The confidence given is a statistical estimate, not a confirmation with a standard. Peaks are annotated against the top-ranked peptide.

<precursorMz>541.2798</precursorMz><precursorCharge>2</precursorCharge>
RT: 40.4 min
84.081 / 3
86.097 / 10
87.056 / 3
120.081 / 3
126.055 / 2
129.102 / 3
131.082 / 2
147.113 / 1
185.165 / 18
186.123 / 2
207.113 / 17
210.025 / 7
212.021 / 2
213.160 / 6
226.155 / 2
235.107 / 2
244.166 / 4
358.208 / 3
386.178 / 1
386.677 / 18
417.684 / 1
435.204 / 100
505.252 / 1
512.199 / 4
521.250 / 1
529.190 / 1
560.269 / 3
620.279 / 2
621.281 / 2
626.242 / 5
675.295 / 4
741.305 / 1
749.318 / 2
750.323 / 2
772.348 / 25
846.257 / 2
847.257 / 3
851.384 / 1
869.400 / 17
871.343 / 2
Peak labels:
84.081	immonium K-NH3
86.097	immonium L/I
87.056	immonium N
129.102	y_1-H2O
147.113	y_1
185.165	a_2
213.160	b_2
226.155	y_2-H2O
244.166	y_2
358.208	y_3
386.677	y_7++
435.204	y_8++
512.199	internal-PPDSD
529.190	internal-PDSDN
560.269	y_5
626.242	internal-PPDSDN
675.295	y_6
772.348	y_7
851.384	y_8-H2O
869.400	y_8
Peptide: LVPPDSDNPK
Confidence: 0.99
Next best: nothing close
Modified residues: none
Error: -0.1 ppm
Bonds covered: 7 of 9
Residues whose order the peaks leave open: L1-V2, S6-D7

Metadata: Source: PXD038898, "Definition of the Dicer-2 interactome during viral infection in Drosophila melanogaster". organism=Drosophila melanogaster. Sample details: material: whole adult flies; extract: anti-GFP immunoprecipitate. Digestion enzyme: trypsin. Note that the instrument was Q Exactive.